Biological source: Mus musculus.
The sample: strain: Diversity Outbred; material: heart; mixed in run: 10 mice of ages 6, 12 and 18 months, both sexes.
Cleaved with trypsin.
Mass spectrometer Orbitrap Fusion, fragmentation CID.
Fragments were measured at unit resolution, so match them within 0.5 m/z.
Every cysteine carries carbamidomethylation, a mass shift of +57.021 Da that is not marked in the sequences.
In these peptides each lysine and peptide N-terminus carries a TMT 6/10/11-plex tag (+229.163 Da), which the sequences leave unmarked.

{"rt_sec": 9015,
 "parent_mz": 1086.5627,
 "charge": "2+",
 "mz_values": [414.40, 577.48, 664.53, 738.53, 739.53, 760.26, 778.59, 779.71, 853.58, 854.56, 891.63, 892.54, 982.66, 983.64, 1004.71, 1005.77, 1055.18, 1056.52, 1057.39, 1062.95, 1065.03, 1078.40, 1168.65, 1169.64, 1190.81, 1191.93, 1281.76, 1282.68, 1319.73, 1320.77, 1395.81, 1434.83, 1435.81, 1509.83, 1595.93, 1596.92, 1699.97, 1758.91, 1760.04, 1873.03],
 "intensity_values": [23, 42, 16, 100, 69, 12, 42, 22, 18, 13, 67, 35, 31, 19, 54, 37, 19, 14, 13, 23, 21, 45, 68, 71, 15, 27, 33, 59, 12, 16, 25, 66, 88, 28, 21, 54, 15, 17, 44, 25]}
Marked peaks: 738.53 = y(5), 853.58 = y(6), 982.66 = y(7), 1168.65 = y(9), 1281.76 = y(10), 1595.93 = y(13), 1758.91 = y(14), 414.40 = b(2), 577.48 = b(3), 664.53 = b(4), 778.59 = b(5), 891.63 = b(6), 1004.71 = b(7), 1190.81 = b(9), 1319.73 = b(10), 1434.83 = b(11), 779.71 = b(5) 13C, 892.54 = b(6) 13C, 983.64 = y(7) 13C, 1005.77 = b(7) 13C
Proposed sequence: ALYSNILGEEN(deam)TYLWR
Confidence: confident
Elemental formula: C97[13C]4H151N22[15N]O30
Precursor mass error: +0.3 ppm
Explained intensity: 52%
Cleavages seen: 9 of 15
Species: Mus musculus
Neutral mass: 2171.111 Da